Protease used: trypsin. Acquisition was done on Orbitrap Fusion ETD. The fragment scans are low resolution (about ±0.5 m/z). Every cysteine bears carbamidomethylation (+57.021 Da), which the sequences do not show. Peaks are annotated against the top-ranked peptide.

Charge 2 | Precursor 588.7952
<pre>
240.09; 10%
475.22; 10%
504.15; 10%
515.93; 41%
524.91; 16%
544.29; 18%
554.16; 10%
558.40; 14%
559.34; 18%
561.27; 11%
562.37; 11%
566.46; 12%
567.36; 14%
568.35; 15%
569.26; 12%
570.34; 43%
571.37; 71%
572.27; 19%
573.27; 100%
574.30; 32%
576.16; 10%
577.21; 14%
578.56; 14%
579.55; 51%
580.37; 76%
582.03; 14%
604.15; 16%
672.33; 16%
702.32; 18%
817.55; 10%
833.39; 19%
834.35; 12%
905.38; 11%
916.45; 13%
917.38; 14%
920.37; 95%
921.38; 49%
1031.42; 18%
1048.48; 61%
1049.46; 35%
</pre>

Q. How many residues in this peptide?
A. Length: 10 residues.

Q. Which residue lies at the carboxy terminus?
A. R, arginine.

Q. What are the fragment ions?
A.
573.27	y5+
920.37	y8+
1048.48	y9+
579.55	prec-H2O++
921.38	y8+ M+1
1049.46	y9+ M+1
574.30	y5+ M+1
833.39	y7+
1031.42	y9-NH3+
702.32	y6+
524.91	y9++
604.15	b5+
834.35	y7+ M+1
905.38	b8+
240.09	b2-NH3+
475.22	b4+

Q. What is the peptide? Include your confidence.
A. KQSMEPGFPR (99%)

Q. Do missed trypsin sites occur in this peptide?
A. Number missed: 1, directly after K1.

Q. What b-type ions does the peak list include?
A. b4, b5 and b8.

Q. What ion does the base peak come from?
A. The peak at m/z 573.27 is y5+: the last 5 residues (PGFPR), charge 1+.